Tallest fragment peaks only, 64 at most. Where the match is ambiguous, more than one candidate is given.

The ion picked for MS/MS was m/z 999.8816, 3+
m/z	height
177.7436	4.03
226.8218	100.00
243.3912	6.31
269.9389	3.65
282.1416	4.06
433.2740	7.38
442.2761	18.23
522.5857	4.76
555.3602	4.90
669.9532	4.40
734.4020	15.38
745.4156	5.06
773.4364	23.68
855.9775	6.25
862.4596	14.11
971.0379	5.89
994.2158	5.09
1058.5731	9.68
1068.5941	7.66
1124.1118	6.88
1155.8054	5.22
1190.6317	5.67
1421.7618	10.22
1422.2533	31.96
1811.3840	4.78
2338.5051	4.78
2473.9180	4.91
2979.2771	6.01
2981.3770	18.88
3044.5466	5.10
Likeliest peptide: (tmtpro)-QSVDQPVQTGYK(tmtpro)AVDSMIPIGR (confidence 0.90)
PTMs: a TMTpro tag on the N-terminus and a TMTpro tag on K12
Intensity explained: 34%
Bond coverage: 8 of 21
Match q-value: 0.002
Observed mass: 2996.623 Da
Assigned peaks: 442.2761 is y4; 555.3602 is y5; 773.4364 is y7; 855.9775 is y13^2; 1068.5941 is y17^2; 433.2740 is b1; 734.4020 is b4; 862.4596 is b5; 1058.5731 is b7; 1124.1118 is y18-NH3^2; 994.2158 is p-NH3^3

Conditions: Proteins were digested with trypsin. The experiment used Orbitrap Fusion Lumos as its mass spectrometer.